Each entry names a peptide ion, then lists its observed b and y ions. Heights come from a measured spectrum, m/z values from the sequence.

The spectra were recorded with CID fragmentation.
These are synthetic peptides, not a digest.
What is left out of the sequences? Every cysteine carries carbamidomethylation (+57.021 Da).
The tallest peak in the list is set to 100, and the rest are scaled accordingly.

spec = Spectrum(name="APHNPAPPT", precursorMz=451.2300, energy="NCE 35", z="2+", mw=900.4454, data=[(169.097, 1, "b2"), (210.603, 1, "b4²⁺"), (217.118, 13, "y2"), (259.130, 1, "b5²⁺"), (294.648, 1, "b6²⁺"), (306.156, 2, "b3"), (314.171, 100, "y3"), (343.174, 4, "b7²⁺"), (367.185, 1, "y7²⁺"), (385.208, 1, "y4"), (391.701, 14, "b8²⁺"), (415.711, 1, "y8²⁺"), (420.199, 15, "b4"), (482.261, 2, "y5"), (517.252, 1, "b5"), (588.289, 84, "b6"), (596.304, 2, "y6"), (685.342, 10, "b7"), (733.363, 1, "y7"), (782.394, 1, "b8")])

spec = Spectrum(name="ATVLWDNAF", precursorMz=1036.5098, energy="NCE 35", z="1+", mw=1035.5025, data=[(351.166, 1, "y3"), (385.245, 4, "b4"), (466.193, 1, "y4"), (571.324, 14, "b5"), (652.273, 22, "y5"), (686.351, 15, "b6"), (765.357, 34, "y6"), (800.394, 16, "b7"), (864.425, 7, "y7"), (871.431, 100, "b8")])

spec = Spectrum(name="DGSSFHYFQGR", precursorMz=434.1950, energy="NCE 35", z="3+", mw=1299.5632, data=[(173.056, 11, "b2"), (175.119, 1, "y1"), (232.140, 7, "y2"), (254.137, 2, "y4²⁺"), (260.088, 5, "b3"), (316.127, 3, "b6²⁺"), (335.669, 6, "y5²⁺"), (347.120, 10, "b4"), (360.199, 16, "y3"), (397.659, 4, "b7²⁺"), (404.198, 15, "y6²⁺"), (471.193, 2, "b8²⁺"), (477.733, 47, "y7²⁺"), (494.188, 1, "b5"), (507.267, 7, "y4"), (521.249, 47, "y8²⁺"), (535.222, 3, "b9²⁺"), (563.733, 1, "b10²⁺"), (564.765, 100, "y9²⁺"), (593.275, 33, "y10²⁺"), (631.247, 2, "b6"), (670.331, 6, "y5"), (794.310, 1, "b7"), (807.390, 1, "y6"), (941.379, 1, "b8"), (954.458, 1, "y7")])

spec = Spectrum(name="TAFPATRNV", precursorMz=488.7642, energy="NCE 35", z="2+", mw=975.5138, data=[(173.092, 5, "b2"), (232.129, 1, "y2"), (245.143, 1, "y4²⁺"), (320.160, 33, "b3"), (329.188, 23, "y6²⁺"), (373.203, 1, "b7²⁺"), (388.230, 2, "y3"), (402.722, 75, "y7²⁺"), (417.213, 1, "b4"), (430.225, 5, "b8²⁺"), (438.240, 1, "y8²⁺"), (488.250, 1, "b5"), (489.278, 1, "y4"), (560.315, 5, "y5"), (589.298, 1, "b6"), (657.368, 100, "y6"), (745.399, 2, "b7"), (804.436, 13, "y7"), (859.442, 1, "b8"), (875.473, 1, "y8")])

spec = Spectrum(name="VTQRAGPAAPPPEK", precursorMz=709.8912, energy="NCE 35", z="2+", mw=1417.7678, data=[(276.155, 1, "y2"), (329.182, 1, "b3"), (355.198, 1, "y7²⁺"), (373.208, 8, "y3"), (391.219, 1, "b8²⁺"), (426.738, 1, "b9²⁺"), (432.235, 1, "y9²⁺"), (470.261, 20, "y4"), (475.264, 2, "b10²⁺"), (485.283, 3, "b4"), (523.791, 4, "b11²⁺"), (556.320, 4, "b5"), (567.314, 79, "y5"), (572.317, 2, "b12²⁺"), (609.833, 2, "y12²⁺"), (613.342, 4, "b6"), (636.838, 5, "b13²⁺"), (638.351, 5, "y6"), (660.357, 2, "y13²⁺"), (710.394, 1, "b7"), (781.432, 7, "b8"), (806.441, 3, "y8"), (852.469, 100, "b9"), (863.462, 3, "y9"), (934.499, 2, "y10"), (949.521, 14, "b10"), (1046.574, 1, "b11"), (1090.600, 1, "y11"), (1143.627, 1, "b12"), (1218.659, 1, "y12"), (1272.670, 4, "b13"), (1319.707, 1, "y13")])

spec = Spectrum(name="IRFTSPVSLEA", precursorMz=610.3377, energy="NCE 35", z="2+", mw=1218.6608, data=[(219.098, 4, "y2"), (270.192, 1, "b2"), (332.182, 2, "y3"), (351.700, 1, "b6²⁺"), (401.235, 1, "b7²⁺"), (417.261, 1, "b3"), (419.214, 5, "y4"), (444.751, 2, "b8²⁺"), (501.293, 9, "b9²⁺"), (518.282, 4, "y5"), (518.309, 4, "b4"), (553.796, 1, "y10²⁺"), (565.814, 100, "b10²⁺"), (605.341, 1, "b5"), (615.335, 1, "y6"), (702.367, 3, "y7"), (702.393, 3, "b6"), (801.462, 15, "b7"), (888.494, 6, "b8"), (950.483, 2, "y9"), (1001.578, 19, "b9"), (1130.620, 1, "b10")])

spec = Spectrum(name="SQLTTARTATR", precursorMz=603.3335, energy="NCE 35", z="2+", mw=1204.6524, data=[(175.119, 30, "y1"), (216.098, 100, "b2"), (276.167, 20, "y2"), (302.680, 1, "y5²⁺"), (329.182, 36, "b3"), (338.198, 13, "y6²⁺"), (347.204, 19, "y3"), (379.711, 8, "b7²⁺"), (388.722, 11, "y7²⁺"), (430.230, 30, "b4"), (430.235, 30, "b8²⁺"), (439.246, 21, "y8²⁺"), (448.251, 73, "y4"), (465.754, 9, "b9²⁺"), (495.788, 18, "y9²⁺"), (516.278, 18, "b10²⁺"), (531.277, 10, "b5"), (559.817, 16, "y10²⁺"), (675.390, 19, "y6"), (758.416, 34, "b7"), (776.437, 16, "y7"), (859.463, 15, "b8"), (877.485, 18, "y8"), (930.500, 56, "b9"), (990.569, 10, "y9"), (1031.548, 94, "b10"), (1118.628, 5, "y10")])

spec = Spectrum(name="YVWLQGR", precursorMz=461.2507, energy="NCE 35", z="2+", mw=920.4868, data=[(175.119, 1, "y1"), (232.140, 4, "y2"), (237.145, 1, "y4²⁺"), (263.139, 34, "b2"), (330.185, 10, "y5²⁺"), (360.199, 12, "y3"), (379.719, 1, "y6²⁺"), (449.218, 9, "b3"), (473.283, 16, "y4"), (562.302, 6, "b4"), (659.362, 100, "y5"), (690.361, 3, "b5"), (747.382, 1, "b6"), (758.431, 1, "y6")])

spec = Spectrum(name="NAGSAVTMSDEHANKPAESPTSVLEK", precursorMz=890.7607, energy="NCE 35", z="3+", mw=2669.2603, data=[(276.155, 1, "y2"), (330.141, 1, "b4"), (389.239, 1, "y3"), (401.178, 2, "b5"), (488.308, 1, "y4"), (495.261, 1, "y9²⁺"), (500.246, 4, "b6"), (575.340, 1, "y5"), (579.306, 5, "y11²⁺"), (601.294, 2, "b7"), (636.270, 1, "b13²⁺"), (643.354, 3, "y12²⁺"), (676.388, 1, "y6"), (693.291, 1, "b14²⁺"), (700.375, 3, "y13²⁺"), (732.334, 1, "b8"), (735.894, 6, "y14²⁺"), (757.339, 7, "b15²⁺"), (773.440, 5, "y7"), (804.423, 8, "y15²⁺"), (819.367, 1, "b9"), (860.472, 10, "y8"), (868.944, 11, "y16²⁺"), (905.905, 1, "b18²⁺"), (926.458, 9, "y17²⁺"), (934.393, 2, "b10"), (949.421, 3, "b19²⁺"), (969.974, 25, "y18²⁺"), (989.515, 2, "y9"), (997.947, 1, "b20²⁺"), (1035.494, 31, "y19²⁺"), (1060.552, 2, "y10"), (1063.436, 1, "b11"), (1086.018, 100, "y20²⁺"), (1091.987, 1, "b22²⁺"), (1135.552, 62, "y21²⁺"), (1141.521, 3, "b23²⁺"), (1157.605, 28, "y11"), (1171.071, 39, "y22²⁺"), (1198.063, 1, "b24²⁺"), (1200.495, 2, "b12"), (1214.587, 19, "y23²⁺"), (1243.097, 49, "y24²⁺"), (1262.585, 4, "b25²⁺"), (1271.532, 3, "b13"), (1278.616, 1, "y25²⁺"), (1285.700, 1, "y12"), (1385.575, 2, "b14"), (1399.743, 1, "y13"), (1470.780, 1, "y14"), (1513.670, 2, "b15"), (1607.839, 1, "y15"), (1681.760, 1, "b17"), (1736.881, 1, "y16"), (1897.834, 1, "b19"), (1938.940, 1, "y18"), (1994.887, 1, "b20")])